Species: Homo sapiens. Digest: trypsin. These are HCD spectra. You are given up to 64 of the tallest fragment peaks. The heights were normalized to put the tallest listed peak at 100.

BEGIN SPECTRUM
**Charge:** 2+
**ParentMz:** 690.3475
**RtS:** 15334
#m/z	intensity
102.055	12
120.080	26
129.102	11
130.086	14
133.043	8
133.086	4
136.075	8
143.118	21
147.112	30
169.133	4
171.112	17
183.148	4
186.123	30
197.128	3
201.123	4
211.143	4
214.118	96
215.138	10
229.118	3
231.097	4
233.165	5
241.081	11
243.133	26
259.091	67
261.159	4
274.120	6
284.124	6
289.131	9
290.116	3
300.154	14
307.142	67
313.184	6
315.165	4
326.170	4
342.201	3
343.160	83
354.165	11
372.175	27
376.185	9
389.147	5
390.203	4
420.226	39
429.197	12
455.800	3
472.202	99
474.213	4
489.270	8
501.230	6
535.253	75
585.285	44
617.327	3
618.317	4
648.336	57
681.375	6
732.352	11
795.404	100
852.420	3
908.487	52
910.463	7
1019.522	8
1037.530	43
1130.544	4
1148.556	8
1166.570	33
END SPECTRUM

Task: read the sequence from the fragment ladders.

Taking the precursor at m/z 690.3475 with its charge of 2+, we get a neutral mass of 1378.680 Da.

y ions read from the C-terminal end; the starting point is water plus a proton (19.018):
y1 147.112: +128.094 = K
y2 307.142: +160.030 = C(+57.02)
y3 420.226: +113.084 = L/I
y4 535.253: +115.027 = D
y5 648.336: +113.083 = L/I
y6 795.404: +147.068 = F
y7 908.487: +113.083 = L/I
y8 1037.530: +129.043 = E
y9 1166.570: +129.040 = E
Subtract the last y ion from the whole peptide (MH+): 213.12 = a gap that could be G + R, or N + V

Stepping through the b ions from the N-terminus, beginning from a proton (1.007):
b2 214.118: +213.111 = a gap that could be G + R, or N + V
b3 343.160: +129.042 = E
b4 472.202: +129.042 = E
b5 585.285: +113.083 = L/I
b6 732.352: +147.067 = F

So far the sequence reads (213.111 Da)EELFLDLC[+57.0215]K, with masses in place of the unread parts. L is written for L/I.

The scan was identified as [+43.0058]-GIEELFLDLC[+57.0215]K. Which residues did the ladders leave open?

213.111: [+43.0058]-GI, 213.111 by calculation
Total: 1378.680 Da calculated, 1378.680 Da from the precursor.

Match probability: 0.99
Fragment matches: 795.404 [y6], 472.202 [b4], 214.118 [b2], 343.160 [b3], 535.253 [y4], 259.091 [int. EE], 307.142 [y2], 648.336 [y5], 908.487 [y7], 585.285 [b5], 1037.530 [y8], 420.226 [y3], 1166.570 [y9], 147.112 [y1], 186.123 [a2], 372.175 [int. IEE], 120.080 [imm F], 243.133 [int. IE], 130.086 [y1-NH3], 102.055 [imm E], 129.102 [y1-H2O], 354.165 [int. IEE-H2O], 732.352 [b6], 241.081 [int. EE-H2O], 215.138 [int. IE-CO], 376.185 [int. FLD], 289.131 [y2-H2O], 1019.522 [y8-H2O], 133.043 [imm C(cam)], 1148.556 [y9-H2O], 489.270 [int. LFLD], 274.120 [int. LC[+57.0215]], 389.147 [int. DLC[+57.0215]], 233.165 [int. LF-CO], 231.097 [int. EE-CO], 315.165 [a3], 261.159 [int. LF], 390.203 [int. ELF], 201.123 [int. LD-CO], 229.118 [int. LD], 290.116 [y2-NH3], 342.201 [int. LDL]